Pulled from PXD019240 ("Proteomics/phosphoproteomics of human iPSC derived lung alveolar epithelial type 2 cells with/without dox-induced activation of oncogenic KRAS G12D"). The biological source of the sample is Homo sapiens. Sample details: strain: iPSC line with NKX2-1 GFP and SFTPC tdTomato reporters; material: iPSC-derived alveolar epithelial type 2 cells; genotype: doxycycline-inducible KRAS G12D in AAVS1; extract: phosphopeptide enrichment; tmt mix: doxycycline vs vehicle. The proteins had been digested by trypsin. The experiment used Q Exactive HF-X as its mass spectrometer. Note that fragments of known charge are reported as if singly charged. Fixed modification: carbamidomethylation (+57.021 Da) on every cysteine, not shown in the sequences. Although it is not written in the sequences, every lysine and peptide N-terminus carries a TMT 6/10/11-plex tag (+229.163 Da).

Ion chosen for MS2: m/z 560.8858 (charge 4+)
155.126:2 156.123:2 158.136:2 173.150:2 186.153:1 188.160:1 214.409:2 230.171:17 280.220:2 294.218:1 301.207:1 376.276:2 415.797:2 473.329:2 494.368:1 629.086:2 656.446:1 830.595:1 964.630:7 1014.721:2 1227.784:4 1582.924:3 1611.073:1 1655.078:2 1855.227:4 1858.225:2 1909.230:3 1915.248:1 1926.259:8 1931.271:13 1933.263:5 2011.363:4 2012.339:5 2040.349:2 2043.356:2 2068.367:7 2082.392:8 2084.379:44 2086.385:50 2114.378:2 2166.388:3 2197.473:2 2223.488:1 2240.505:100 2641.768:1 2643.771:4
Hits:
* AVKAPGAKKPK (fairly high)
Mods: only the fixed ones | Monoisotopic mass: 2239.5118 Da | Precursor error: +1.0 ppm | Bonds covered: 4 of 10 | Organism: Homo sapiens | Neutral mass: 2239.514 Da | Residues whose order the peaks leave open: V2-K8
Matched peaks: 230.171 = intact tag, 301.207 = b1, 376.276 = y1, 415.797 = y3^2, 473.329 = y2, 830.595 = y3, 964.630 = b6-18